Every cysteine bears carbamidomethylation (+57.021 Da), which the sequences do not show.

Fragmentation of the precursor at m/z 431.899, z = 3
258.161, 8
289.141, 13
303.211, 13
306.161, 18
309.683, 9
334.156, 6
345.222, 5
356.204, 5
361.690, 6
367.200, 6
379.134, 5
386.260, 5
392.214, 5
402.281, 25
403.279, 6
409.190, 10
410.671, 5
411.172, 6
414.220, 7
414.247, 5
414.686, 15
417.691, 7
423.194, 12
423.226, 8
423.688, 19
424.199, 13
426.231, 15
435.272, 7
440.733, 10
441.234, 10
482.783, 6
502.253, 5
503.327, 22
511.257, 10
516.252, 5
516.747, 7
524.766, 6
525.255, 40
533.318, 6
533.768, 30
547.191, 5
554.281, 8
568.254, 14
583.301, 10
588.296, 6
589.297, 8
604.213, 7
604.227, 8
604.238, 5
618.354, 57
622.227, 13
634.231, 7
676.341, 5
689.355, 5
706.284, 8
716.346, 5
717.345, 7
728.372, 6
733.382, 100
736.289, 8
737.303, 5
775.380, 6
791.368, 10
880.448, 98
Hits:
1) KVWFDDTVKR (very likely, 90%)
PTMs: none; Matched intensity: 61%; Backbone bonds with an ion: 8 of 9; Neutral mass: 1292.675 Da
Annotation: 303.211 [y2]; 306.161 [internal WF-CO]; 309.683 [y5++]; 334.156 [internal WF]; 367.200 [y6++]; 386.260 [a3]; 402.281 [y3]; 414.247 [b3]; 426.231 [parent-NH3+++]; 440.733 [y7++]; 441.234 [y7++ isotope]; 503.327 [y4]; 524.766 [y8-H2O++]; 525.255 [y8-NH3++]; 533.768 [y8++]; 583.301 [y9++]; 618.354 [y5]; 676.341 [b5]; 716.346 [y6-NH3]; 733.382 [y6]; 791.368 [b6]; 880.448 [y7]

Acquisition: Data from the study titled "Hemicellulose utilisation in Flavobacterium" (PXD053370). Material from Flavobacterium sp. F52 was analysed. Sample details: strain: DSM2064 (UW101); material: whole cells; medium: minimal A medium with xyloglucan. Digestion of the proteins employed trypsin. Spectra from Orbitrap Fusion.